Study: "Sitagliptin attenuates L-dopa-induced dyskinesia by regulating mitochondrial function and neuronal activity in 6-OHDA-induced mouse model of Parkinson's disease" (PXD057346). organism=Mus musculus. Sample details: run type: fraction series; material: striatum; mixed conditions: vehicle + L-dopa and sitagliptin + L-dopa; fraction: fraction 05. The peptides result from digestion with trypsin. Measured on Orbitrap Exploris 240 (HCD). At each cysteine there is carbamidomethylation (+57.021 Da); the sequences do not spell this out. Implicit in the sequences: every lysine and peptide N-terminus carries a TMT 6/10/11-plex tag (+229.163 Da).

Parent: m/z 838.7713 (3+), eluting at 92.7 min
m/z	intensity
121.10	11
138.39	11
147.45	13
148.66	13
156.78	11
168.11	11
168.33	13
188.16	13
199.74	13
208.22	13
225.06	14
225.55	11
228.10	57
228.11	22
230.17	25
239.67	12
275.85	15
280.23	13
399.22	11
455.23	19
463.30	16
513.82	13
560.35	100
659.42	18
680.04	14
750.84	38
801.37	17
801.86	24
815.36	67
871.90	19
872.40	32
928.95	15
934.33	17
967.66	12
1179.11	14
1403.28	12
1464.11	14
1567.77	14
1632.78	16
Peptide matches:
- SSYARDSMMIEELLVPSK, highly likely, 90%
Error: -14.1 ppm
Explained intensity: 42%
Source protein: Ankyrin-3 (Ank3, G5E8K5)
Protein's organism: Mus musculus
Precursor neutral mass: 2513.292 Da
Residues the ladder does not order: S1-D6, S7-E11, S17-K18
Matched peaks:
mz,ion
230.17,intact tag
455.23,b6++
463.30,y2
560.35,y3
659.42,y4
750.84,b11++
815.36,b12++
871.90,b13++
872.40,b13++ isotope